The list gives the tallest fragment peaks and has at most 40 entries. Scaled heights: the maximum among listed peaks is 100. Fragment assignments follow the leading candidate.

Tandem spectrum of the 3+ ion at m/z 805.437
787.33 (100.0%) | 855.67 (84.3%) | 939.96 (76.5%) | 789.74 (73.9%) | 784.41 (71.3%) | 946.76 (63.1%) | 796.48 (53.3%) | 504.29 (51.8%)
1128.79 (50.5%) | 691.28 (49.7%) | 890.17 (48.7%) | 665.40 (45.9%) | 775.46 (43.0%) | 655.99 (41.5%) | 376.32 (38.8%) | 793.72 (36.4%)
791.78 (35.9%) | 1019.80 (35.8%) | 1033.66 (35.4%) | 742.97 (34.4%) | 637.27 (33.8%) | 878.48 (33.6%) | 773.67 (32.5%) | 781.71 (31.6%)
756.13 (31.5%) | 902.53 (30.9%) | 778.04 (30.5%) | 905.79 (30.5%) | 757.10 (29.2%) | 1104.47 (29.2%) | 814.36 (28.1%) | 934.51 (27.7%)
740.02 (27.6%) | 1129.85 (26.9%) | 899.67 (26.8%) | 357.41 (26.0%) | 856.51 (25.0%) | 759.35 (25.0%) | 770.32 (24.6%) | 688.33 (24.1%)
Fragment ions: 688.33 y6; 787.33 y7; 902.53 y8; 1033.66 y9; 1104.47 y10; 357.41 b4^2; 655.99 b9^2; 814.36 b12^2
First choice: (+229.16)-IRVDILENQAMDVSNQLAR (90%)
Calculated mass: 2413.2950 Da
Bond coverage: 6 of 18

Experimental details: The sample originates from Rattus norvegicus. Conditions of this sample: strain: Han Wistar (RjHan:WI); time: 12 weeks on diet; diet: CDAA and CSAA animals mixed in one TMT plex. Proteins were subjected to digestion with trypsin. MS/MS on Orbitrap Fusion Lumos, fragmentation by CID. The fragment scans are low resolution (about ±0.5 m/z).